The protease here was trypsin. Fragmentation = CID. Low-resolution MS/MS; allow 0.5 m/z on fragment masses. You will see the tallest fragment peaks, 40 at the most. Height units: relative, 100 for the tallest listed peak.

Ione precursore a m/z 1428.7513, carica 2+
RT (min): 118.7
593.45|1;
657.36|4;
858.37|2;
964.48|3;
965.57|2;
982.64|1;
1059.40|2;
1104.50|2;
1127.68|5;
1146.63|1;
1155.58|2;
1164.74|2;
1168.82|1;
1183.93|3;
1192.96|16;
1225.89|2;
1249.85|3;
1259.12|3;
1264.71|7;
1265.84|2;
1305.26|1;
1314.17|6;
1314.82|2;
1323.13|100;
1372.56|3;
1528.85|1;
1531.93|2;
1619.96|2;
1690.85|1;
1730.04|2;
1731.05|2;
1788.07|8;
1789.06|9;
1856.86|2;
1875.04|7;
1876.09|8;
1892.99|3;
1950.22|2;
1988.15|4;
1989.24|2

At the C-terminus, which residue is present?
K, lysine.

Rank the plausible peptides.
IVPYGPIEISPAAQGVHYGQSVFEGLK
Confidence: near certain
Not ruled out: nothing close

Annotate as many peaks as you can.
1323.13 y25++, 1192.96 y23++, 1789.06 y17 M+1, 1788.07 y17, 1264.71 y11, 1127.68 y10, 1988.15 y19, 1372.56 y26++, 1892.99 b18, 1183.93 y23-H2O++, 964.48 y9, 1265.84 y11 M+1, 1731.05 b17 M+1, 1730.04 b17, 1950.22 b19, 965.57 y9 M+1, 1989.24 y19 M+1, 593.45 y5, 982.64 b9

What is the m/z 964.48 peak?
m/z: 964.48 | Ion: y9 | Description: the last 9 residues (GQSVFEGLK), charge 1+

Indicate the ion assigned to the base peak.
That's y25++ at m/z 1323.13, in other words the last 25 residues (PYGPIEISPAAQGVHYGQSVFEGLK), charge 2+.

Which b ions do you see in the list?
b9, b17, b18 and b19.

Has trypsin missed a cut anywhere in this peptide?
None.